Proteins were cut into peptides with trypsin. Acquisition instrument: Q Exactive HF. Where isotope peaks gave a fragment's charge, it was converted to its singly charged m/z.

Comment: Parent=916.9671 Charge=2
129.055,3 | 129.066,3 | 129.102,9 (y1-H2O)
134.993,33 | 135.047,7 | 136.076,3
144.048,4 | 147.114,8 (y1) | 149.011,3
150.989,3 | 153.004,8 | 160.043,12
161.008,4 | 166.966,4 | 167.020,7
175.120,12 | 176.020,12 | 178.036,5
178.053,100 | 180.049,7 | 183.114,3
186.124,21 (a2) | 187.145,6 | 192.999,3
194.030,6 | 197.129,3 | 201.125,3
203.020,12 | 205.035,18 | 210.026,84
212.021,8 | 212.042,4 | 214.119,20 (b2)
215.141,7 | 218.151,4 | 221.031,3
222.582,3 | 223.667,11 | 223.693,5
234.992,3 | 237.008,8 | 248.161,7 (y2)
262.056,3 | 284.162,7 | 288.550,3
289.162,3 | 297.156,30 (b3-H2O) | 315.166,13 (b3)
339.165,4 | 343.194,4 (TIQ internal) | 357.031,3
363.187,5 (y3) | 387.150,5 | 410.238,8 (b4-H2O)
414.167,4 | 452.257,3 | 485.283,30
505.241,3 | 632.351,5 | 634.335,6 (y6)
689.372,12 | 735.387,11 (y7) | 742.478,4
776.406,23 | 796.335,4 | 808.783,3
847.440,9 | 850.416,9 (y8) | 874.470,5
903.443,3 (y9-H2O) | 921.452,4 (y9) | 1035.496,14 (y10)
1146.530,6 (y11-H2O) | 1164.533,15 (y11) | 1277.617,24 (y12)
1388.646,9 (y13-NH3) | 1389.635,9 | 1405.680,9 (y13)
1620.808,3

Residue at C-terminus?
It is lysine (K).

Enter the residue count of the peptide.
17 residues.

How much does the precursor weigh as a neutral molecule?
From (m/z − 1.00728) × 2 we get 1831.920 Da.

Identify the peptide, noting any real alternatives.
NVTIQLENADTGTLDTK - 99%